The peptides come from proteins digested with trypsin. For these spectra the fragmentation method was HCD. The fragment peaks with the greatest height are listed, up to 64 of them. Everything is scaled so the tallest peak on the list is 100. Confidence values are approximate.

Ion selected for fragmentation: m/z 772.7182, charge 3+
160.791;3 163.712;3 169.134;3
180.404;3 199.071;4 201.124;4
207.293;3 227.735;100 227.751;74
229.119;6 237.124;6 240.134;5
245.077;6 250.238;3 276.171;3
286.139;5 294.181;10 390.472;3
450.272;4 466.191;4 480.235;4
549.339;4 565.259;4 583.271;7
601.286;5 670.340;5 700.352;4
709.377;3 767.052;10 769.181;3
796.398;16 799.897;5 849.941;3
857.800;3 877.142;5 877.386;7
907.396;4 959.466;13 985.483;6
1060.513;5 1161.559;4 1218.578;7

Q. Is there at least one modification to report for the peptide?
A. Yes; carbamidomethylation on C17.

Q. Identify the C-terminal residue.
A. Lysine (K).

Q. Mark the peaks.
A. y2 (294.181), y4 (450.272), y5 (549.339), y7 (796.398), y8 (959.466), y8^2 (480.235), y9 (1060.513), y10 (1161.559), y11 (1218.578), b2 (245.077), b6 (601.286), b7 (700.352), b10 (985.483), y2-H2O (276.171), y15-H2O^2 (799.897), b6-H2O (583.271), int. GID (286.139)

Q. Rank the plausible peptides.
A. EDVGTVVGIDLGTTYSC[Carbamidomethyl]VGVFK
Confidence: 99%
Lower-ranked matches: none

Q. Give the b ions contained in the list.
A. b2, b6, b7 and b10.

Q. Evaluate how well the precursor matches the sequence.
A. A theoretical m/z of 772.7191 puts the error at -1.2 ppm.